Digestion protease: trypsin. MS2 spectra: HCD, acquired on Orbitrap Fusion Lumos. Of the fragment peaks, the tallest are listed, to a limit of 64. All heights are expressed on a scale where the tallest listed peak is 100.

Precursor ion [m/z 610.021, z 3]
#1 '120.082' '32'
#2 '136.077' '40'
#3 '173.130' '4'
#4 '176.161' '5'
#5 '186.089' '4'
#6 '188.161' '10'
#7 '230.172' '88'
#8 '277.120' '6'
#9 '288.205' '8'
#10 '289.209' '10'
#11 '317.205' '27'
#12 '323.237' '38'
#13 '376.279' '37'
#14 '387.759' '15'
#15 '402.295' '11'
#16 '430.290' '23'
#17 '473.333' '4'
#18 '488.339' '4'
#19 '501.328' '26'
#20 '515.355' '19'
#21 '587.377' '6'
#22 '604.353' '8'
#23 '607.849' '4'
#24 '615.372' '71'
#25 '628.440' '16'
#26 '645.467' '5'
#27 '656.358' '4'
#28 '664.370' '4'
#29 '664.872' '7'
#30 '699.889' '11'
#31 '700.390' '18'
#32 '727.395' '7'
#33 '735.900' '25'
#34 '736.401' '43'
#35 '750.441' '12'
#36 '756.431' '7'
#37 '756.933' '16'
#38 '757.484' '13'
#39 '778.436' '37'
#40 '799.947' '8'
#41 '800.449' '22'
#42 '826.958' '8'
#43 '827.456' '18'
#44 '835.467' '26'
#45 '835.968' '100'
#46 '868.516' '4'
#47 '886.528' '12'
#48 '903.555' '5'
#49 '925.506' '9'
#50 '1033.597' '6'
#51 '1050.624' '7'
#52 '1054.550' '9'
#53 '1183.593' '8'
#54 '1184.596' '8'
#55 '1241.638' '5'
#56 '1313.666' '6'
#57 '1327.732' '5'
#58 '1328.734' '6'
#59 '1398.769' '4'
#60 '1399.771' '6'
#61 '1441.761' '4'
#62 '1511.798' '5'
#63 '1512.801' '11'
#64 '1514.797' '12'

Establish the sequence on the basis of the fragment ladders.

The precursor has m/z 610.021 and charge 3+, which gives a neutral mass of 1827.041 Da.

The y series goes from the C-terminus, and its starting value is water plus a proton (19.018):
y1 376.279: +357.261 = K(+229.16)
y3 645.467: +269.188 = a gap that may be L/I + R (this step gives no order)
y5 903.555: +258.088 = a mass that would fit E + E
y6 1050.624: +147.069 = F
y8 1327.732: +277.108 = a gap that may be N + Y (this step gives no order)
y9 1398.769: +71.037 = A
Taking the last y ion from MH+ leaves 429.28 = a gap that may be L/I + S, or T + V, after taking off the terminal +229.16 (this step gives no order)

b ladder, starting at 1.007 for a proton, read from the N-terminus:
b1 317.205: +316.198 = S with the terminal +229.16
b2 430.290: +113.085 = L/I
b3 501.328: +71.038 = A
b4 615.372: +114.044 = N
b5 778.436: +163.064 = Y
b6 925.506: +147.070 = F
b7 1054.550: +129.044 = E
b8 1183.593: +129.043 = E
The last b ion falls 626.44 short of MH+ minus water, which corresponds to a stretch of undetermined residues

Partial sequence: [TMT6plex]-SLANYFEE[269.188]K[TMT6plex]. L stands for leucine or isoleucine, which have the same mass.

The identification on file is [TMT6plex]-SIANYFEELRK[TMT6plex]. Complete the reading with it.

- LR: calculated 269.185, observed 269.188
Calculated mass 1827.030 Da; observed 1827.041 Da.

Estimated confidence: 99%
Peak assignments: immonium F at 120.082, immonium Y at 136.077, internal-AN at 186.089, whole tag at 230.172, internal-FE at 277.120, a_1 at 289.209, b_1 at 317.205, y_3(2+) at 323.237, y_1 at 376.279, y_4(2+) at 387.759, a_2 at 402.295, b_2 at 430.290, a_3 at 473.333, b_3 at 501.328, y_2-NH3 at 515.355, a_4 at 587.377, p-NH3(3+) at 604.353, b_4 at 615.372, y_3-NH3 at 628.440, y_3 at 645.467, y_8(2+) at 664.370, y_8(2+) iso1 at 664.872, y_9(2+) at 699.889, y_9(2+) iso1 at 700.390, a_5 at 750.441, y_10(2+) at 756.431, y_4-NH3 at 757.484, b_5 at 778.436, y_5-NH3 at 886.528, y_5 at 903.555, b_6 at 925.506, y_6-NH3 at 1033.597, y_6 at 1050.624, b_7 at 1054.550, b_8 at 1183.593, b_8 iso1 at 1184.596, y_8 at 1327.732, y_8 iso1 at 1328.734, y_9 at 1398.769, y_9 iso1 at 1399.771